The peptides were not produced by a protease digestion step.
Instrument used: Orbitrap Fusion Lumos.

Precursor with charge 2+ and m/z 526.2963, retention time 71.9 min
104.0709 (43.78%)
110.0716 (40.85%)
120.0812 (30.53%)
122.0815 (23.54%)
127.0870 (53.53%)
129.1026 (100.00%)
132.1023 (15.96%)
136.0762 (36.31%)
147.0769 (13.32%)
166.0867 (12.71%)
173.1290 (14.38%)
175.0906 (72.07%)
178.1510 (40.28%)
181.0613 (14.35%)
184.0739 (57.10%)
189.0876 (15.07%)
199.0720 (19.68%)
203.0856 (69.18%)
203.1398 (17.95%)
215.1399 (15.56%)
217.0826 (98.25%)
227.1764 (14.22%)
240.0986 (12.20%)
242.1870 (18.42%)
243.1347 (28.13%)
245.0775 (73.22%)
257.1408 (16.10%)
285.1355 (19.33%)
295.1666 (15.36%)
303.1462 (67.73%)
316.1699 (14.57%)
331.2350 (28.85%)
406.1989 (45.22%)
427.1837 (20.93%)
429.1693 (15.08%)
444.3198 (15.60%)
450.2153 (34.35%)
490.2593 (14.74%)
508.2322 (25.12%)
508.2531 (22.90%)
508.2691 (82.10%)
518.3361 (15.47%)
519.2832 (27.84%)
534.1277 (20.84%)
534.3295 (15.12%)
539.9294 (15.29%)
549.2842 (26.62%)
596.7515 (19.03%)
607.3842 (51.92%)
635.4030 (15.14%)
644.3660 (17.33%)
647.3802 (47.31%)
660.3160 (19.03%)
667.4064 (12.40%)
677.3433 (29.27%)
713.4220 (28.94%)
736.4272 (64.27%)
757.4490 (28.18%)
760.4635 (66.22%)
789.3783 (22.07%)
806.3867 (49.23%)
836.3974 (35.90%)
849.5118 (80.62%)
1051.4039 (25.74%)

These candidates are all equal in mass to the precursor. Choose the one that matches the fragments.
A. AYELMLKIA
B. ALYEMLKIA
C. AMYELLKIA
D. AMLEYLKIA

The answer is D.

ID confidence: 99%
Peaks accounted for: 203.1398 is y2, 331.2350 is y3, 444.3198 is y4, 607.3842 is y5, 736.4272 is y6, 849.5118 is y7, 203.0856 is b2, 316.1699 is b3, 175.0906 is a2, 406.1989 is internal LEY, 518.3361 is internal YLKI, 519.2832 is internal LEYL, 136.0762 is imm Y
Further peaks fit a co-eluting peptide: DEEQVFHF [z=2] - 166.0867 is y1, 245.0775 is b2, 303.1462 is y2, 450.2153 is y3, 549.2842 is y4, 677.3433 is y5, 806.3867 is y6